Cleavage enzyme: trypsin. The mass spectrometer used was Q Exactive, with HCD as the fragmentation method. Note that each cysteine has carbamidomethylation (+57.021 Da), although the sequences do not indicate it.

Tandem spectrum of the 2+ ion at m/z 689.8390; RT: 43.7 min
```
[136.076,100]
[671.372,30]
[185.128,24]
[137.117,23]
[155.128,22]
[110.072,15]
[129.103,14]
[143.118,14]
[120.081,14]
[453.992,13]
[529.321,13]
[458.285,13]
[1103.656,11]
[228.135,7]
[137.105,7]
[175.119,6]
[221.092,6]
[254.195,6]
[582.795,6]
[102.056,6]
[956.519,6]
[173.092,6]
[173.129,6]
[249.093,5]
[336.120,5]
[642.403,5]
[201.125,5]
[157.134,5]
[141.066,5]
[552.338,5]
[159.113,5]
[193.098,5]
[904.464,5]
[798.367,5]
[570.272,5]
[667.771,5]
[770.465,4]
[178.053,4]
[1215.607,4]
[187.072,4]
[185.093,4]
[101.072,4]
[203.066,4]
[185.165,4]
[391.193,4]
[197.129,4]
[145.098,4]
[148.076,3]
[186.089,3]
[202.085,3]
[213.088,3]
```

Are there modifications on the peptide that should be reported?
The answer is yes: a heavy SILAC label on K13.

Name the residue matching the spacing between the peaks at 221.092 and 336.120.
gap=115.028; residue=aspartate (D); residue mass=115.027

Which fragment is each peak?
155.13 is y1 +K[Label:13C(6)15N(2)]; 254.20 is y2 +V; 458.29 is y4 +GF; 529.32 is y5 +A; 642.40 is y6 +I; 770.47 is y7 +Q; 956.52 is y9 +GE; 1215.61 is y12 +GDS; 221.09 is b2 +YG; 336.12 is b3 +D; 137.12 is y1-H2O; 193.10 is a2; 157.13 is internal IA-CO; 185.13 is internal IA; 187.07 is internal GE; 203.07 is internal DS; 101.07 is Imm-Q; 102.06 is Imm-E; 120.08 is Imm-F; 136.08 is Imm-Y

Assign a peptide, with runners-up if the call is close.
YGDSGEQIAGFVK[Label:13C(6)15N(2)]
Certainty: 0.99

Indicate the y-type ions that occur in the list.
y1, y2, y4, y5, y6, y7, y9 and y12.

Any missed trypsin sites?
None present.

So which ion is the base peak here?
At m/z 136.076 the ion is Imm-Y, which denotes the immonium ion of tyrosine.

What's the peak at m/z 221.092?
Ion b2 is the peak at m/z 221.092: the first 2 residues (YG), charge 1+.